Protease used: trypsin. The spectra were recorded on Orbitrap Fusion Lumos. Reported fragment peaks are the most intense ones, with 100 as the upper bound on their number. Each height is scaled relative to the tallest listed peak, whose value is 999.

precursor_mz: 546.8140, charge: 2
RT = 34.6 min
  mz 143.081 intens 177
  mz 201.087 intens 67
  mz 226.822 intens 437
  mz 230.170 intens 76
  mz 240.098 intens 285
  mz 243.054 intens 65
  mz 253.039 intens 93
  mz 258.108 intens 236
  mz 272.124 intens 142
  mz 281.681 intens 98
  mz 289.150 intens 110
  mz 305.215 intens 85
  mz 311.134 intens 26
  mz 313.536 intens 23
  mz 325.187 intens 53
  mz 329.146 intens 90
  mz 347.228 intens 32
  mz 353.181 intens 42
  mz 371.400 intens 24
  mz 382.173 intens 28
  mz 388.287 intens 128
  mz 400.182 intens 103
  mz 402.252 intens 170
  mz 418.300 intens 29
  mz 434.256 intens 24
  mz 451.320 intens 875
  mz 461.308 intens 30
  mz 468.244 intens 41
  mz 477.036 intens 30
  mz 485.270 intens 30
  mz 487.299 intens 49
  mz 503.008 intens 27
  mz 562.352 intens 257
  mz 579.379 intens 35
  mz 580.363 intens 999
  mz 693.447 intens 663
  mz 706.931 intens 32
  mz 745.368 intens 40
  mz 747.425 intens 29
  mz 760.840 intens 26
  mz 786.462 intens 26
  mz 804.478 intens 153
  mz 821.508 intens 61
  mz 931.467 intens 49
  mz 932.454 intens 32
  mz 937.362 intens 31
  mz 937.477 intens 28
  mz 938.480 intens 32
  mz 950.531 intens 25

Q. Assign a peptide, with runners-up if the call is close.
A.
1) AAEQLEK[TMTpro] (98%)

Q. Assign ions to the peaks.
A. y2 at 580.363, y1 at 451.320, y3 at 693.447, internal-EQ-H2O at 240.098, y2-H2O at 562.352, internal-EQ at 258.108, b2 at 143.081, y4-H2O++ at 402.252, y4-NH3 at 804.478, b3 at 272.124, b4 at 400.182, internal-AEQ at 329.146, whole tag at 305.215, internal-AE at 201.087, y4 at 821.508, b4-H2O at 382.173, internal-AEQ-H2O at 311.134

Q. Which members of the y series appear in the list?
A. y1, y2, y3 and y4.